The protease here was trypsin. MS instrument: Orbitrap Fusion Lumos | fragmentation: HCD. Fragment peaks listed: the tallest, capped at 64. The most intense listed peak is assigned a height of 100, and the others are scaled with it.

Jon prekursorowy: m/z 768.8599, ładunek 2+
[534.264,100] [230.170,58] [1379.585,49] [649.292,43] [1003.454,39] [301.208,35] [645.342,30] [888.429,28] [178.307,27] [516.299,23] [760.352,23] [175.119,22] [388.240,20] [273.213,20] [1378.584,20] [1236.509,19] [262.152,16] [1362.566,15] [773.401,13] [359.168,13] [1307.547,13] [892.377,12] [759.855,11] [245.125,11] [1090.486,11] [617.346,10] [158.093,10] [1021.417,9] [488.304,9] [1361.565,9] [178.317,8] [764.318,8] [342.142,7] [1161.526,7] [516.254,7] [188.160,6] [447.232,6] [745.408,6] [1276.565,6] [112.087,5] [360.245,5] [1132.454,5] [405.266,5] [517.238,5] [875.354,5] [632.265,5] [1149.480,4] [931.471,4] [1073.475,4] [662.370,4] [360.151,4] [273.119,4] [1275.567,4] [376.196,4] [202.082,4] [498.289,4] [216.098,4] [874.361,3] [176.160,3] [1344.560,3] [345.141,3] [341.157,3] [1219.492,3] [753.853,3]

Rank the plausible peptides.
[TMT6plex]-ASQEQDDSANSR
Posterior probability: 99%
Alternative assignments: nothing close

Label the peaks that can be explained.
y1 = 175.12, y2 = 262.15, y3 = 376.20, y4 = 447.23, y5 = 534.26, y6 = 649.29, y7 = 764.32, y8 = 892.38, y9 = 1021.42, y10 = 1149.48, y11 = 1236.51, b1 = 301.21, b2 = 388.24, b3 = 516.30, b4 = 645.34, b5 = 773.40, b6 = 888.43, b7 = 1003.45, b8 = 1090.49, b9 = 1161.53, b10 = 1275.57, y1-NH3 = 158.09, y2-NH3 = 245.13, y3-NH3 = 359.17, y5-H2O = 516.25, y5-NH3 = 517.24, y6-NH3 = 632.27, y8-H2O = 874.36, y8-NH3 = 875.35, y10-NH3 = 1132.45, y11-NH3 = 1219.49, b3-H2O = 498.29, a1 = 273.21, a2 = 360.25, a3 = 488.30, a4 = 617.35, a5 = 745.41, p-H2O 2+ = 759.86, p-NH3 2+ = 760.35, int(NS) = 202.08, int(SQ) = 216.10, int(SAN) = 273.12, int(SQE) = 345.14, int(SANS) = 360.15, imm(R-NH3) = 112.09, intact tag = 230.17, b10 isotope = 1276.57

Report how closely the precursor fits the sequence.
The calculated value is m/z 768.8580, and the resulting error is +2.4 ppm.

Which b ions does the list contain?
b1, b2, b3, b4, b5, b6, b7, b8, b9 and b10.